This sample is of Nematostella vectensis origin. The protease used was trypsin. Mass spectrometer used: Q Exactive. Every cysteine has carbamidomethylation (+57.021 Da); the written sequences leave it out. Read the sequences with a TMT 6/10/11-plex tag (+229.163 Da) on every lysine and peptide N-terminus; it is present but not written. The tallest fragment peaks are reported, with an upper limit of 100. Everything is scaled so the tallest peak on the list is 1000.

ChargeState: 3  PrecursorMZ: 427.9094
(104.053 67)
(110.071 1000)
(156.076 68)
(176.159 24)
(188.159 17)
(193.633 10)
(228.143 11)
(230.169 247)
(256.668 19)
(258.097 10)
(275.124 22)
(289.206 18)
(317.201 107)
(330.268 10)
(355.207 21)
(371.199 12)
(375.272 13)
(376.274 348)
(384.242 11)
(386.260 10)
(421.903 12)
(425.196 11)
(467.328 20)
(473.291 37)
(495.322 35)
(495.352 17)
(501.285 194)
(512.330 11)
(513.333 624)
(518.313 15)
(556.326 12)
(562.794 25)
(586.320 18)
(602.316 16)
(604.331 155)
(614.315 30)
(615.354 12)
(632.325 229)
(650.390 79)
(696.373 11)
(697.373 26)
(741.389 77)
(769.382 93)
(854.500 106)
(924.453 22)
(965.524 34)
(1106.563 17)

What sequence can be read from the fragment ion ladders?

Converting the precursor at m/z 427.9094 (3+) to neutral mass gives 1280.706 Da.

Take water plus a proton (19.018) as the start and read the y series from the C-terminus:
y1 376.274: +357.256 = K(+229.16)
y2 513.333: +137.059 = H
y3 650.390: +137.057 = H
y ion 965.524: +315.134 = a gap (could be E + W, in either order)
Remaining mass between the last y ion and MH+: 316.19 = S with the terminal +229.16

b series, reading in from the N-terminus, initial value a proton (1.007):
b1 317.201: +316.194 = S with the terminal +229.16
b3 501.285: +184.084 = a gap (could be P + S, in either order)
b4 632.325: +131.040 = M
b5 769.382: +137.057 = H
End of the b ladder to MH+ - H2O: 494.32 = a gap (could be H + K(+229.16), in either order)

Combined: S(184.084 Da)MHHK. These steps give only the mass of each gap.

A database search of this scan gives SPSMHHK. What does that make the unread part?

PS weighs 184.085, for the gap of 184.084.
The whole peptide comes to 1280.707 Da, against 1280.706 measured.

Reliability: secure
Assignments: y1 376.274; y2 513.333; y3 650.390; y6 965.524; b1 317.201; b3 501.285; b4 632.325; b5 769.382; y2-H2O 495.322; b4-H2O 614.315; a1 289.206; a2 386.260; a3 473.291; a4 604.331; a5 741.389; precursor-H2O 3+ 421.903; int HH 275.124; imm. M 104.053; imm. H 110.071; whole tag 230.169